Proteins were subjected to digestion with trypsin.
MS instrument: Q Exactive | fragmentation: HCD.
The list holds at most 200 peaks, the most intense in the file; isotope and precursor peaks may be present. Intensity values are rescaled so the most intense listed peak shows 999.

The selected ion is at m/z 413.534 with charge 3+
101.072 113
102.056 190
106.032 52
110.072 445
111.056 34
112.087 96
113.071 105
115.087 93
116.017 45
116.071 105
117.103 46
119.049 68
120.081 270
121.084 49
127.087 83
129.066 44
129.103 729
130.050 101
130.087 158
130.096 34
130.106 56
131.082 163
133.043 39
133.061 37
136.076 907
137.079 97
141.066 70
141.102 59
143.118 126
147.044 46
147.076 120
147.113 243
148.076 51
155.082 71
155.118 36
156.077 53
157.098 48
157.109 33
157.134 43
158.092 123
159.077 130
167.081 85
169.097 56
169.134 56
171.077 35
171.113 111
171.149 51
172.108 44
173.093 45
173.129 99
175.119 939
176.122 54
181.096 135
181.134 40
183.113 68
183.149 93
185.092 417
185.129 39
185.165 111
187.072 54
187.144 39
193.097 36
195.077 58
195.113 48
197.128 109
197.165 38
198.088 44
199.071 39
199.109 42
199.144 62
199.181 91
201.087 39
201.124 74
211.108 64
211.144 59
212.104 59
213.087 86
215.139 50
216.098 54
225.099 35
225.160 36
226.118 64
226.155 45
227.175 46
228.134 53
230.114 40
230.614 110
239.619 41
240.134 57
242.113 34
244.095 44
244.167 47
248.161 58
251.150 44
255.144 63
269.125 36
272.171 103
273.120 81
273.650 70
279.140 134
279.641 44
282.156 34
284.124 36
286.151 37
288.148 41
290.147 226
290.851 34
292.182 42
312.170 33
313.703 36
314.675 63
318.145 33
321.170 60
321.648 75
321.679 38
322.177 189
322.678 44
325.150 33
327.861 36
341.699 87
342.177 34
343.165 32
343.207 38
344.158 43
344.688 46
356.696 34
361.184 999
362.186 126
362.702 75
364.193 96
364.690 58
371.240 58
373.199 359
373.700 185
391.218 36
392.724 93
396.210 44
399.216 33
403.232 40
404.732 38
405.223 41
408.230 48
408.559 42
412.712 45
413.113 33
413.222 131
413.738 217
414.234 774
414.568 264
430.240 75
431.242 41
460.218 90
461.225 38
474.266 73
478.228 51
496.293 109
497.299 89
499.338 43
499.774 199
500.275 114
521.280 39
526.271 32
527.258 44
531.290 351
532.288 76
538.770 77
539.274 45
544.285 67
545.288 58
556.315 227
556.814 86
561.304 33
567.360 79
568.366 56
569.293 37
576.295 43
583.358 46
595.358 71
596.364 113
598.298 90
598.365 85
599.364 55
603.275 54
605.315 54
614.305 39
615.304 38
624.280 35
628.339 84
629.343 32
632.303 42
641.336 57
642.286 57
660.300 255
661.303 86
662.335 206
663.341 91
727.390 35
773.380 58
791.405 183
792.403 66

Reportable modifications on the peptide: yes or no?
Modifications to report: none.

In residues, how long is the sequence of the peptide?
12 residues in total.

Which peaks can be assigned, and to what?
y1 +R 175.119, y2 +D 290.147, y3 +A 361.184, y3²⁺ 181.096, y4 +I 474.266, y5 +G 531.290, y6 +P 628.339, y6²⁺ 314.675, y7 +Y 791.405, y7²⁺ 396.210, b3 +GGT 216.098, y1-H2O 157.109, y1-NH3 158.092, y2-NH3 273.120, y3-NH3 344.158, b3-H2O 198.088, internal-YPG 318.145, Imm-R-NH3 112.087, Imm-Y 136.076, Imm-Y M+1 137.079, y1 M+1 176.122, y3 M+1 362.186, y6 M+1 629.343, y7 M+1 792.403

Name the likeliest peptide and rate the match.
GGTTMYPGIADR (prob. 99%)

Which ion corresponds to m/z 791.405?
It is y7 at m/z 791.405: the last 7 residues (YPGIADR), charge 1+.

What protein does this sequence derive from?
Actin, cytoplasmic 2 (ACTG1, P63261), residues 301 to 312; number of other genes with the same peptide: 5.

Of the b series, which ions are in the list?
b3.